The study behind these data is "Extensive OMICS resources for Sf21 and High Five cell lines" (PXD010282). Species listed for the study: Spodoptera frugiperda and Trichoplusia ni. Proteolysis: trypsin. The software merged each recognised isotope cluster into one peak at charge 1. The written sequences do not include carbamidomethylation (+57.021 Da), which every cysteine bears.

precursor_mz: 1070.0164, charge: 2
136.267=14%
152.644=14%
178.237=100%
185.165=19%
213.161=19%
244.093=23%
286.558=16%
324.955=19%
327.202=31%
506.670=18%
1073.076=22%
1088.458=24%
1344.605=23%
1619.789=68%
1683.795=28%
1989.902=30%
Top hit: VINEPTAAALAYGM(ox)DKTDDK
Confidence: 0.60
Other possibilities: something else (prob. 0.40)
Observed mass: 2138.018 Da
Fragment assignments: 1088.46 [y9]; 1683.80 [y16]; 213.16 [b2]; 327.20 [b3]; 1619.79 [y16-64]; 185.17 [a2]